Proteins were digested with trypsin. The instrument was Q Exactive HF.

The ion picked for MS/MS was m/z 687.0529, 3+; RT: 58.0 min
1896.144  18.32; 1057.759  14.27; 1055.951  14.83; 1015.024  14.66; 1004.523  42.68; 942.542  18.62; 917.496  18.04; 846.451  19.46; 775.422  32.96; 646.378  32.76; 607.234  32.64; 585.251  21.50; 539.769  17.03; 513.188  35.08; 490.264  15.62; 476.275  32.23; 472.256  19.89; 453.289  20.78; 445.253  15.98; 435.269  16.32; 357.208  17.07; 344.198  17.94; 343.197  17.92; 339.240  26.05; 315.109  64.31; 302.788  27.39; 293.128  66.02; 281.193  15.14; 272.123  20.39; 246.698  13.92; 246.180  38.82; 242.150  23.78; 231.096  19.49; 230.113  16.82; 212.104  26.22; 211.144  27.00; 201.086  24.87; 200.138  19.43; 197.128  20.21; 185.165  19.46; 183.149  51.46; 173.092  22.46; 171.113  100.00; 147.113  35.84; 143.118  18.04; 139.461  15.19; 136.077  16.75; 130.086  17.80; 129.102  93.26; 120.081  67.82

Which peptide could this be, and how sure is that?
LGATFPIKNISAAEAVTEVK [0.99]

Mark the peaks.
120.081 imm F, 129.102 y1-H2O, 130.086 y1-NH3, 143.118 a2, 147.113 y1, 171.113 b2, 173.092 int AT, 183.149 int PI-CO, 201.086 int AE, 211.144 int PI, 212.104 int GAT-H2O, 230.113 int GAT, 231.096 int TE, 242.150 b3, 246.180 y2, 272.123 int AAE, 339.240 int PIK, 343.197 b4, 357.208 y3-H2O, 472.256 b5-H2O, 476.275 y4, 490.264 b5, 646.378 y6, 775.422 y7, 846.451 y8, 917.496 y9, 942.542 b9, 1004.523 y10